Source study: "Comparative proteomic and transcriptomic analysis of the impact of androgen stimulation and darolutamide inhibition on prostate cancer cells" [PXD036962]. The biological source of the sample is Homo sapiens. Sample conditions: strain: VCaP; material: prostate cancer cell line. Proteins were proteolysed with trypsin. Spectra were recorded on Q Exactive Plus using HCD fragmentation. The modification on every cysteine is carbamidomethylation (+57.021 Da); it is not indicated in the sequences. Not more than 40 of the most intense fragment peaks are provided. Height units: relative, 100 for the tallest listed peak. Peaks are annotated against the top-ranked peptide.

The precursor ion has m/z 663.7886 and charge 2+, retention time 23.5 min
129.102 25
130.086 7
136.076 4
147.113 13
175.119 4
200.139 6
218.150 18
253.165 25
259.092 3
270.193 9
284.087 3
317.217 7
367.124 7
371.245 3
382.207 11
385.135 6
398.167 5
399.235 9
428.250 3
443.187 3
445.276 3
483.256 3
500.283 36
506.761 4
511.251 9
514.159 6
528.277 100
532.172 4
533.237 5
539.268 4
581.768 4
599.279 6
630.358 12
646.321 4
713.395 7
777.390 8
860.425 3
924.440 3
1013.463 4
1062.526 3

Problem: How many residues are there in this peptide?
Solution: Its length is 12 residues.

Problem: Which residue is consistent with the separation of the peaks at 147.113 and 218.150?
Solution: A gap of 71.037 fits alanine (A), residue mass 71.037.

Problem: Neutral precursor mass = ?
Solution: It is 1325.563 Da, since (m/z − 1.00728) × 2 gives that value.

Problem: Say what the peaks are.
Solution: 147.113 (y1 +K); 218.150 (y2 +A); 317.217 (y3 +V); 445.276 (y4 +Q); 630.358 (y6 +GQ); 777.390 (y7 +M[Oxidation]); 129.102 (y1-18); 130.086 (y1-17); 200.139 (y2-18); 428.250 (y4-17); 713.395 (y7-64); 860.425 (y8-64); 284.087 (b3-18); 385.135 (b4-18); 532.172 (b5-18)

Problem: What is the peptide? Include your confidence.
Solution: EGDTM[Oxidation]M[Oxidation]GQQVAK
ID confidence: 99%
Alternatives: -

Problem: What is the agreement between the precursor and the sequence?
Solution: Expected m/z 663.7869; deviation +2.6 ppm.

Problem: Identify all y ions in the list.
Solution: y1, y2, y3, y4, y6 and y7.

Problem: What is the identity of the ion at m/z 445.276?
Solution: The annotation at m/z 445.276 is y4, which stands for the last 4 residues (QVAK), charge 1+.

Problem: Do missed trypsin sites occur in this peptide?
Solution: Zero missed sites.